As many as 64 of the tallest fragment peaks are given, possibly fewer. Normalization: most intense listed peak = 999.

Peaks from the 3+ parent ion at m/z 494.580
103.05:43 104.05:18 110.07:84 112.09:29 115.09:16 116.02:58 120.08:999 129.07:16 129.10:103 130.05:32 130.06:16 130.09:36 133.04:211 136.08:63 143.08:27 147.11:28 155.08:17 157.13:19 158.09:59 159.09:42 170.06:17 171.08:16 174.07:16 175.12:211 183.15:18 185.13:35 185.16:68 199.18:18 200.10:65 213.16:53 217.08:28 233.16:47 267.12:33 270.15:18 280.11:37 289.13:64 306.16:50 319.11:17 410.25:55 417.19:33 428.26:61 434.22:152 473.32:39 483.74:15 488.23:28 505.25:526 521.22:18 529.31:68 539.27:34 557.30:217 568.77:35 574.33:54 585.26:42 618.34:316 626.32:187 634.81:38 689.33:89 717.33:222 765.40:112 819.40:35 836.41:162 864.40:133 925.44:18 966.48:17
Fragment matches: 175.12 -> y1+, 306.16 -> y2+, 434.22 -> y3+, 505.25 -> y4+, 618.34 -> y5+, 765.40 -> y6+, 925.44 -> y7+, 428.26 -> b4+, 557.30 -> b5+, 717.33 -> b6+, 864.40 -> b7+, 158.09 -> y1-NH3+, 289.13 -> y2-NH3+, 417.19 -> y3-NH3+, 488.23 -> y4-NH3+, 410.25 -> b4-H2O+, 270.15 -> b5-H2O++, 529.31 -> a5+, 689.33 -> a6+, 836.41 -> a7+, 157.13 -> int LA-CO, 185.13 -> int LA, 200.10 -> int AQ, 104.05 -> immonium M, 112.09 -> immonium R-NH3, 120.08 -> immonium F, 133.04 -> immonium C(cam)
Possible peptides:
1. RLGTEC[+57.0215]FLAQMR 0.90
Modifications: carbamidomethylation on C6 | Theoretical neutral mass: 1480.7279 Da | Intensity explained: 73% | Species: Homo sapiens | Residues the ladder does not order: R1-T4

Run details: The sample is from Homo sapiens. Sample details: material: cultured cells; fraction: HILIC fraction 10. Protease used: trypsin. How were the ions fragmented? By HCD.